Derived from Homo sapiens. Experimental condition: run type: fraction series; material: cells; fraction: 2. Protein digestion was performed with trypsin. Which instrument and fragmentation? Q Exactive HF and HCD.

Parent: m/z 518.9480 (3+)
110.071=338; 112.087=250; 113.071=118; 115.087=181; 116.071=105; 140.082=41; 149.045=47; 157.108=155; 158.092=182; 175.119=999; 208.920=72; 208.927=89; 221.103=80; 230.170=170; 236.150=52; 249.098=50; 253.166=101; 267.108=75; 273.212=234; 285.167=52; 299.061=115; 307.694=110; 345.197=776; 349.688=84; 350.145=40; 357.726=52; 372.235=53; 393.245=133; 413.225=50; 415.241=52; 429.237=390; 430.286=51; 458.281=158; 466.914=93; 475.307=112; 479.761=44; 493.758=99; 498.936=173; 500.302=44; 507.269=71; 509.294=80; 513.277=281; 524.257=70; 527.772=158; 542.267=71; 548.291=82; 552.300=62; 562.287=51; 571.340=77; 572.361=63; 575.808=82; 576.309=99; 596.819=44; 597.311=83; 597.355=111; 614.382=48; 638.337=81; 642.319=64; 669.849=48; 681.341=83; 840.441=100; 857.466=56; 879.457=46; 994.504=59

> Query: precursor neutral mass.
The value is 1553.822 Da, the product of (m/z − 1.00728) and 3.

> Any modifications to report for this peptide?
Yes, it has a TMT 6/10/11-plex tag on the N-terminus.

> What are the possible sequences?
(tmt)-DLRQDEHTRR
Est. probability: 0.99

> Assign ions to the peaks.
110.07 immonium H | 112.09 immonium R-NH3 | 157.11 y1-H2O | 158.09 y1-NH3 | 175.12 y1 | 230.17 cleaved tag | 249.10 internal-EH-H2O | 267.11 internal-EH | 285.17 y4 2+ | 307.69 b3 2+ | 345.20 b1 | 349.69 y5 2+ | 415.24 y3-NH3 | 429.24 b5 2+ | 430.29 a2 | 458.28 b2 | 493.76 b6 2+ | 513.28 parent-NH3 3+ | 524.26 internal-EHTR | 552.30 y4-NH3 | 562.29 b7 2+ | 596.82 y9-H2O 2+ | 597.31 y9-NH3 2+ | 597.36 b3-NH3 | 614.38 b3 | 681.34 y5-NH3 | 840.44 b5-NH3 | 857.47 b5

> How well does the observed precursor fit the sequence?
By calculation the m/z is 518.9481, which means an error of -0.2 ppm.